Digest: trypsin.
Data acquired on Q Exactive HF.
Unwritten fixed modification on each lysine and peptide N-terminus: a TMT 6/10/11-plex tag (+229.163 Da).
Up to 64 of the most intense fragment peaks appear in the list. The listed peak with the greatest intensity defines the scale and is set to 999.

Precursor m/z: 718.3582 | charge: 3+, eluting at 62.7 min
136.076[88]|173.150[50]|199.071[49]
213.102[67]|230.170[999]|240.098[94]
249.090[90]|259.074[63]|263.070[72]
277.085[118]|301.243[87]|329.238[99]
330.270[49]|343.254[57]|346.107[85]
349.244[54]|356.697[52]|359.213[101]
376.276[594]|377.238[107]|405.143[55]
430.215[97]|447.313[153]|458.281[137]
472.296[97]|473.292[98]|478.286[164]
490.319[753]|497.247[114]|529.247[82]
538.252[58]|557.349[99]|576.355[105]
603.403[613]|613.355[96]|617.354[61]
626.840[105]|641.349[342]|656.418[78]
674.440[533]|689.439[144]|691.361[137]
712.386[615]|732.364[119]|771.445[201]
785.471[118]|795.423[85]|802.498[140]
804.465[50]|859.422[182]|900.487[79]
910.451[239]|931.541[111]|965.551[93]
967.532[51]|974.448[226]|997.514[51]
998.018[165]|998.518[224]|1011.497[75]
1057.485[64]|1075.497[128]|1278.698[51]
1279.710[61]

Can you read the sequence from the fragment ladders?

The uncharged mass of the precursor at m/z 718.3582 (3+) is 2152.053 Da.

With water plus a proton (19.018) as the starting point, the y ladder from the C-terminus reads:
y1 376.276: +357.258 = K(+229.16)
y2 490.319: +114.043 = N
y3 603.403: +113.084 = L/I
y4 674.440: +71.037 = A
y5 802.498: +128.058 = Q
y6 931.541: +129.043 = E
From the last y ion to the whole peptide (MH+): 1221.52 = residues left unassigned

From the N-terminus, the b series, with one proton (1.007) as its origin:
b1 377.238: +376.231 = F with the terminal +229.16
b2 478.286: +101.048 = T
b3 641.349: +163.063 = Y
b4 712.386: +71.037 = A
b5 859.422: +147.036 = M(+15.99)
b6 974.448: +115.026 = D
b7 1075.497: +101.049 = T

Across the two ladders, b 1075.497 to the complement of y 931.541: 147.03 = M(+15.99)

This spectrum was matched to FTYAM(ox)DTM(ox)EQALNK, which has a computed mass of 2152.059 Da. Telling L from I takes more than these masses.

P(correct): 99%
Assignments:
136.076 → Y immonium
230.170 → whole tag
249.090 → internal TM(ox)
259.074 → internal M(ox)E-H2O
263.070 → internal M(ox)D
277.085 → internal M(ox)E
349.244 → a1
376.276 → y1
377.238 → b1
405.143 → internal M(ox)EQ
473.292 → y2-NH3
478.286 → b2
490.319 → y2
603.403 → y3
613.355 → a3
641.349 → b3
674.440 → y4
712.386 → b4
785.471 → y5-NH3
795.423 → b5-CH4SO
802.498 → y5
859.422 → b5
910.451 → b6-CH4SO
931.541 → y6
974.448 → b6
1011.497 → b7-CH4SO
1057.485 → b7-H2O
1075.497 → b7
Probable second peptide in the scan: VEVVDEERYDIEAK (3+), giving y2 447.313, b2 458.281, b3 557.349, y3 576.355, b4 656.418, y4 689.439, b5 771.445, y5 804.465, b6 900.487, y6 967.532